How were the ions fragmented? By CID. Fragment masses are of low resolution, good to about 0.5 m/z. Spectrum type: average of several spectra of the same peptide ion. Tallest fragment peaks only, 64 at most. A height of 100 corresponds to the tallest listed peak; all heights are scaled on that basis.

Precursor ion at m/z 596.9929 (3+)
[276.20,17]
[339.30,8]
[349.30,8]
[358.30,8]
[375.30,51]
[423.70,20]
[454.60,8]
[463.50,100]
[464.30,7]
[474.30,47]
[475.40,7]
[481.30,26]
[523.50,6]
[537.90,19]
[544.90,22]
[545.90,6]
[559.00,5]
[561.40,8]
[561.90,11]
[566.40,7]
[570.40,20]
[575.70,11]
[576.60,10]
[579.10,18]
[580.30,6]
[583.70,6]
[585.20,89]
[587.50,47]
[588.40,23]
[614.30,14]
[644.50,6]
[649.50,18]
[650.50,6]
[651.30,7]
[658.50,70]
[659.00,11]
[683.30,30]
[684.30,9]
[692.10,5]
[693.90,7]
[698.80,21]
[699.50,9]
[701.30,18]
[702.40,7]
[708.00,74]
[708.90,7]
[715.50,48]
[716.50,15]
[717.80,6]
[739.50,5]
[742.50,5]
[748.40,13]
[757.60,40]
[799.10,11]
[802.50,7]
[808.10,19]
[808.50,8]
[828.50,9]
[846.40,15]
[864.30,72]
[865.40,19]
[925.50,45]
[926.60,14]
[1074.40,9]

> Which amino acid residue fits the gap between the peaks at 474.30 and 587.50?
The match is leucine or isoleucine (L/I): gap 113.20, residue mass 113.08.

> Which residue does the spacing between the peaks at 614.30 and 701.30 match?
Gap 87.00: serine (S), residue mass 87.03.

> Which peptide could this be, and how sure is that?
#1 HSEFISYPIQLVVTR - near certain

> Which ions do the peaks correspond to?
276.20 (y2 +TR), 375.30 (y3 +V), 474.30 (y4 +V), 587.50 (y5 +L), 715.50 (y6 +Q), 828.50 (y7 +I), 925.50 (y8 +P), 463.50 (y8(2+)), 544.90 (y9(2+) +Y), 614.30 (b5), 701.30 (b6 +S), 864.30 (b7 +Y), 481.30 (b8(2+) +P), 1074.40 (b9 +I), 537.90 (b9(2+)), 658.50 (b11(2+) +QL), 708.00 (b12(2+) +V), 757.60 (b13(2+) +V), 808.10 (b14(2+) +T), 570.40 (y5-NH3), 683.30 (b6-H2O), 846.40 (b7-H2O), 423.70 (b7-H2O(2+)), 649.50 (b11-H2O(2+)), 748.40 (b13-H2O(2+)), 799.10 (b14-H2O(2+)), 358.30 (y6(2+) or y3-NH3), 475.40 (y4 13C), 684.30 (b6-H2O 13C), 702.40 (b6 13C), 716.50 (y6 13C), 865.40 (b7 13C), 926.60 (y8 13C)

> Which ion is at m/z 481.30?
m/z 481.30 corresponds to b8(2+), i.e. the first 8 residues (HSEFISYP), charge 2+.

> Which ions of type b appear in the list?
b5, b6, b7, b8, b9, b11, b12, b13 and b14.